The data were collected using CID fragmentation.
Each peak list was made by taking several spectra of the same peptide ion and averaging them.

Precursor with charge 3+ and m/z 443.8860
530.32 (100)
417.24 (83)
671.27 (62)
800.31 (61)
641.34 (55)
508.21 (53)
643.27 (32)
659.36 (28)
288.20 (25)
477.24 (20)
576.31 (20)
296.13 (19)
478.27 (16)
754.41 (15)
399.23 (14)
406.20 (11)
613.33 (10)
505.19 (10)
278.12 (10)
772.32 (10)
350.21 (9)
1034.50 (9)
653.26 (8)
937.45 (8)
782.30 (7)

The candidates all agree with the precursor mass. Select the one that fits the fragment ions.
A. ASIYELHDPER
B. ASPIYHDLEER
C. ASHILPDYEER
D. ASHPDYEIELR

D, that is, ASHPDYEIELR.

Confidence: 0.99
What each peak is: 288.20 is y2, 417.24 is y3, 530.32 is y4, 659.36 is y5, 937.45 is y7, 1034.50 is y8, 296.13 is b3, 508.21 is b5, 671.27 is b6, 800.31 is b7, 399.23 is y3-H2O, 278.12 is b3-H2O, 653.26 is b6-H2O, 782.30 is b7-H2O, 643.27 is a6, 772.32 is a7, 505.19 is internal PDYE